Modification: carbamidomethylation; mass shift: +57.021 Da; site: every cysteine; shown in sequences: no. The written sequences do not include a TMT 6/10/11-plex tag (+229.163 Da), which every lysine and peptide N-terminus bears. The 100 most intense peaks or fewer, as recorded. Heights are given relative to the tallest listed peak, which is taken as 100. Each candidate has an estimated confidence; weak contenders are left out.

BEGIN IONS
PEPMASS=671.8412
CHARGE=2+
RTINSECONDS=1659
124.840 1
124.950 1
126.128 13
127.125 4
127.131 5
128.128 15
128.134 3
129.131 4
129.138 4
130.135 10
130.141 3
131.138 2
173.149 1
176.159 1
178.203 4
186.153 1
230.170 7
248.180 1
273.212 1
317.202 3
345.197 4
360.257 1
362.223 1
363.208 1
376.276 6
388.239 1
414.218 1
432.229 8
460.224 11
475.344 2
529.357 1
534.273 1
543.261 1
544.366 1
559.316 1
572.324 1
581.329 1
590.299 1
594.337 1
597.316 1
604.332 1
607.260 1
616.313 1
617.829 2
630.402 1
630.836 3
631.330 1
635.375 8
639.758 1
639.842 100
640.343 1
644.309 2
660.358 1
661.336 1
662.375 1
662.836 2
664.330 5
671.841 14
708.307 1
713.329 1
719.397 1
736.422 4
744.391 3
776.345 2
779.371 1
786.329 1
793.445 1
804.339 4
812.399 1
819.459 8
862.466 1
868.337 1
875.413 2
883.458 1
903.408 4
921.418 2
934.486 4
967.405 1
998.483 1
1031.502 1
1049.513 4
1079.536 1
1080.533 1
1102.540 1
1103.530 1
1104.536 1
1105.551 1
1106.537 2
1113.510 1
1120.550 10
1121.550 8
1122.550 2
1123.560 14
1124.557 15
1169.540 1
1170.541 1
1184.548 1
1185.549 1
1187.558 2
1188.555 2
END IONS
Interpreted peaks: y1+ +K 376.276, y2+ +V 475.344, y3+ +C 635.375, y4+ +T 736.422, y5+ +M[+15.9949] 883.458, y6+ +D 998.483, b1+ +D 345.197, b2+ +D 460.224, b3+ +M[+15.9949] 607.260, b4+ +T 708.307, b5+ +C 868.337, b6+ +V 967.405, y4-NH3+ 719.397, y5-CH4SO+ 819.459, y6-CH4SO+ 934.486, b3-CH4SO+ 543.261, b4-CH4SO+ 644.309, b5-CH4SO+ 804.339, b6-CH4SO+ 903.408, a1+ 317.202, a2+ 432.229, precursor-CH4SO++ 639.842, precursor-H2O++ 662.836, precursor++ 671.841, tag ion 230.170, reporter ion 126.128, reporter ion 127.125, reporter ion 127.131, reporter ion 128.128, reporter ion 128.134, reporter ion 129.131, reporter ion 129.138, reporter ion 130.135, reporter ion 130.141, reporter ion 131.138, precursor-CH4SO++ isotope 640.343
Matches: {"DDM[+15.9949]TCVK": "confident, 99%"}
Mods: oxidation on M3; Calculated monoisotopic mass: 1341.6674 Da; Precursor mass error: +0.3 ppm; Share of listed intensity explained: 71%; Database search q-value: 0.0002; From protein: 4-trimethylaminobutyraldehyde dehydrogenase (Aldh9a1, Q9JLJ2); Residues: 383-389; Taxon: Mus musculus; Measured neutral mass: 1341.668 Da

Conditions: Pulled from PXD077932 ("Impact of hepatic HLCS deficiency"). This one is from Mus musculus. Experimental condition: run type: fraction series; material: liver; genotype: Hlcs floxed; time: 24 h fasted; tmt mix: eGFP-injected control and iCre-injected Hlcs liver knockout; fraction: 24. Peptides were produced with trypsin as the protease. MS2 spectra: HCD, acquired on Orbitrap Fusion Lumos.